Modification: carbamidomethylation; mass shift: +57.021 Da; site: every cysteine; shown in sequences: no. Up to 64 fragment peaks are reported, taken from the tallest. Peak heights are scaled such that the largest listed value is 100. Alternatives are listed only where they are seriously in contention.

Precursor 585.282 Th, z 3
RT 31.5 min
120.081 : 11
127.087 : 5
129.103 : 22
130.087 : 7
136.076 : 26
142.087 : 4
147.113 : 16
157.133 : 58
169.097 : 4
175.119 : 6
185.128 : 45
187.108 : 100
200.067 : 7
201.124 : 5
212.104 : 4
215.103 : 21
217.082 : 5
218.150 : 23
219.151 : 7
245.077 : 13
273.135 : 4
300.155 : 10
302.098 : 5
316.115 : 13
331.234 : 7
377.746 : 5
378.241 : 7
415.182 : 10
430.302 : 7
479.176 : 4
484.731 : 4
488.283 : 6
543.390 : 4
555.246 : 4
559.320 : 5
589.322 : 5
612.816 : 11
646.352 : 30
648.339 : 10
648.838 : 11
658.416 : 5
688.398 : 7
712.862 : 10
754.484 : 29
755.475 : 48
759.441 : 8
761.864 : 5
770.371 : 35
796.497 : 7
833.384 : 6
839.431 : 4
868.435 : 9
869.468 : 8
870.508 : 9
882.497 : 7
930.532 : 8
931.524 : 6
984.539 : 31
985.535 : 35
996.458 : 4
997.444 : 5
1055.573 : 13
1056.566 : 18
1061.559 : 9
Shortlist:
#1 DVDEAYMNKVELEAK (confidence 0.99)
PTMs: none | Molecular formula: C75H120N18O28S | Bonds covered: 10 of 14 | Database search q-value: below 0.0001
Ion assignments:
- y1, 147.113
- y2, 218.150
- y5, 589.322
- y6, 688.398
- y8, 930.532
- y9, 1061.559
- y10^2+, 612.816
- y11^2+, 648.339
- y12^2+, 712.862
- y13^2+, 770.371
- b2, 215.103
- y1-H2O, 129.103
- y1-NH3, 130.087
- y2-NH3, 201.124
- y13-NH3^2+, 761.864
- a2, 187.108
- DEA internal, 316.115
- DEAY internal, 479.176
- imm. Y, 136.076
- y2 iso1, 219.151
- y11^2+ iso1, 648.838
Apparently also in the isolation window: LADDPNIVIAK/2 at m/z 584.83, with b2 185.128, b3 300.155, y3 331.234, b4 415.182, y4 430.302, y5 543.390, y7 754.484, y9 984.539, y10 1055.573

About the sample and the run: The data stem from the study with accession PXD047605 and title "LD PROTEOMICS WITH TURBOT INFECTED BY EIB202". This one is from Scophthalmus maximus. Conditions of this sample: material: liver lipid droplets; time: 48 hours post-injection; treatment: PBS injection (control). The peptides result from digestion with trypsin. These are HCD spectra acquired on Q Exactive HF.